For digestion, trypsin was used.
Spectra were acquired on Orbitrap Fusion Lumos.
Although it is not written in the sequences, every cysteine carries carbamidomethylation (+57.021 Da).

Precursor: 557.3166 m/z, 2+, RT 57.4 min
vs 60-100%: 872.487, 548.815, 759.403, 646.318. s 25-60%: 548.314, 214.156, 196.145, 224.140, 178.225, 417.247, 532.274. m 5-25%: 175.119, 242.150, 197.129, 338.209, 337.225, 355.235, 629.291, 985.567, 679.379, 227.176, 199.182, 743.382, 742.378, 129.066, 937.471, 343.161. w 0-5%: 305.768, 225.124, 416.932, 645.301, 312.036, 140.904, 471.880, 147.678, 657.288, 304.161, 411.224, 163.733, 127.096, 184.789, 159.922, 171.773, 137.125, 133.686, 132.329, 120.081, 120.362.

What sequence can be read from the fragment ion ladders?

Precursor m/z 557.3166 at 2+ works out to 1112.619 Da neutral mass.

y series (read from the C-terminus; start 19.018, water plus a proton):
y1 175.119: +156.101 = R
y2 304.161: +129.042 = E
y3 417.247: +113.086 = L/I
y4 532.274: +115.027 = D
y5 646.318: +114.044 = N
y6 759.403: +113.085 = L/I
y7 872.487: +113.084 = L/I
y8 985.567: +113.080 = L/I
From the last y ion to the intact peptide (MH+): 128.06 = Q

With a proton (1.007) as the starting point, the b ladder from the N-terminus reads:
b2 242.150: +241.143 = perhaps L/I + Q (order unknown)
b3 355.235: +113.085 = L/I

The matched peptide is QLLLNDLER, calculated mass 1112.619 Da. The mass differences alone cannot distinguish L from I.

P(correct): 0.99
Fragment annotation: 872.487 = y7, 759.403 = y6, 646.318 = y5, 548.314 = prec-H2O^2, 214.156 = a2, 224.140 = b2-H2O, 417.247 = y3, 532.274 = y4, 175.119 = y1, 242.150 = b2, 338.209 = b3-NH3, 337.225 = b3-H2O, 355.235 = b3, 629.291 = y5-NH3, 985.567 = y8, 679.379 = b6-H2O, 227.176 = internal LL, 199.182 = internal LL-CO, 742.378 = y6-NH3, 343.161 = internal LND, 225.124 = b2-NH3, 304.161 = y2